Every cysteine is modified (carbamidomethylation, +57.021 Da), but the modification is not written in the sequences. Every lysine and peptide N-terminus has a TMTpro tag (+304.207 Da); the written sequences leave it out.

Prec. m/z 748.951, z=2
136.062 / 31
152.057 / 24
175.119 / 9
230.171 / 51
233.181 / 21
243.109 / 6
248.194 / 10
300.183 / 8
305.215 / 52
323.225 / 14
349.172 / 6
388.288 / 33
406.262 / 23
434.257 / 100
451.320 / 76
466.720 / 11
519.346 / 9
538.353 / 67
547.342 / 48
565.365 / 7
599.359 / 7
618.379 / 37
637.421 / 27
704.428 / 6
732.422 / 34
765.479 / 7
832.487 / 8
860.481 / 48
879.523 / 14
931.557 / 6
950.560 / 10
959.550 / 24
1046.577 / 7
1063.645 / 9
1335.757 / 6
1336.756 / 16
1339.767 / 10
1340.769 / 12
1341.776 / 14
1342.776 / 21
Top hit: ELANQVSK (confidence 99%)
Modified residues: only the fixed ones
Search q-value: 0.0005
Protein: Nucleolar RNA helicase 2 (Ddx21, Q9JIK5)
Organism: Mus musculus
Precursor neutral mass: 1495.887 Da
Order not shown by the fragments: none
Fragment assignments:
243.11  internal NQ
305.22  intact tag
406.26  a1+
434.26  b1+
451.32  y1+
519.35  a2+
538.35  y2+
547.34  b2+
618.38  b3+
637.42  y3+
704.43  a4+
732.42  b4+
765.48  y4+
832.49  a5+
860.48  b5+
879.52  y5+
931.56  a6+
950.56  y6+
959.55  b6+
1046.58  b7+
1063.65  y7+

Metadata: Species: Mus musculus. Recorded for this sample: run type: fraction series; material: leukemia cells from xenograft; health: CRLF2-rearranged Ph-like B-cell acute lymphoblastic leukemia; treatment: ruxolitinib in vivo; extract: TiO2 phosphopeptide enrichment; mixed channels: ruxolitinib 0, 3, 7, 28, 56 days in two xenograft models; fraction: 4. The peptides come from proteins digested with trypsin. Fragmentation by HCD; spectra measured on Q Exactive HF.